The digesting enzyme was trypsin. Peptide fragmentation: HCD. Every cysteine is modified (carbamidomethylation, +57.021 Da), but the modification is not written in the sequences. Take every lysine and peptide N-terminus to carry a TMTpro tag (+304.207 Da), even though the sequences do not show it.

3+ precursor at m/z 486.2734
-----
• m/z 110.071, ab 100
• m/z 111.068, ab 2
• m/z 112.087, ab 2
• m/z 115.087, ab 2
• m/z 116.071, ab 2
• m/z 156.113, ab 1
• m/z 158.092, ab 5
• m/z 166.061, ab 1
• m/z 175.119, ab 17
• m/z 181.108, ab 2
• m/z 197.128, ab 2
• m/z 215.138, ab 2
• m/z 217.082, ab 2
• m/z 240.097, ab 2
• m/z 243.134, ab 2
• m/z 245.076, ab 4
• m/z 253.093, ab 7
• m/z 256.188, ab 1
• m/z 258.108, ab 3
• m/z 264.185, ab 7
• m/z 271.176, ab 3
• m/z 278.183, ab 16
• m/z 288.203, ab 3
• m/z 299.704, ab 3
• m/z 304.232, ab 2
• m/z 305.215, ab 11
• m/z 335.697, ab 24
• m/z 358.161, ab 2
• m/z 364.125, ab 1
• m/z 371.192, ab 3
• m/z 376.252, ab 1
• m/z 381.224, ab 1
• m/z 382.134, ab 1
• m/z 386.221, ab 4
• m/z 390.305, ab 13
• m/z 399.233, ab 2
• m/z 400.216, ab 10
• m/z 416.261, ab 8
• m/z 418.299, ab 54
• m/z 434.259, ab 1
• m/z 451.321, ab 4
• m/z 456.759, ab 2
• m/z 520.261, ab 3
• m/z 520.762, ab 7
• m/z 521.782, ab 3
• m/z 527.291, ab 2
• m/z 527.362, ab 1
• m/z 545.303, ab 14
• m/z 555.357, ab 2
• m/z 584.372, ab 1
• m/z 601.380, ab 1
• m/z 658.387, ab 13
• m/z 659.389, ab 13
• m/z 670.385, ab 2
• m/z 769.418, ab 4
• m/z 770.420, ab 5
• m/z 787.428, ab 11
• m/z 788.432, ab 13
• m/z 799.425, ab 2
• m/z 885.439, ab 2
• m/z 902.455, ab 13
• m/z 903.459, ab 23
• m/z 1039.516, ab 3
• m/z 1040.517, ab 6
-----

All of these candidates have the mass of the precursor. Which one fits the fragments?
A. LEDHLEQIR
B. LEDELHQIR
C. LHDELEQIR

The peptide is LHDELEQIR (C). Matches (b and y ions) = 11 for A, 6 for B and 17 for C.

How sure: 0.99
Peak labels:
m/z 110.071: imm H
m/z 418.299: b1
m/z 335.697: b3(2+)
m/z 175.119: y1
m/z 278.183: b2(2+)
m/z 545.303: y4
m/z 902.455: y7
m/z 658.387: y5
m/z 390.305: a1
m/z 787.428: y6
m/z 305.215: cleaved tag
m/z 400.216: b4(2+)
m/z 416.261: y3
m/z 253.093: internal-HD
m/z 158.092: y1-NH3
m/z 769.418: y6-H2O
m/z 245.076: internal-DE
m/z 288.203: y2
m/z 271.176: y2-NH3
m/z 1039.516: y8
m/z 258.108: internal-EQ
m/z 520.261: y8(2+)
m/z 371.192: internal-LEQ
m/z 527.291: y4-H2O
m/z 670.385: b3
m/z 243.134: internal-EL
m/z 399.233: y3-NH3
m/z 555.357: b2
m/z 240.097: internal-EQ-H2O
m/z 456.759: b5(2+)
m/z 112.087: imm R-NH3
m/z 215.138: internal-EL-CO
m/z 358.161: internal-DEL
m/z 799.425: b4
m/z 217.082: internal-DE-CO
m/z 364.125: internal-HDE-H2O
m/z 527.362: a2
m/z 382.134: internal-HDE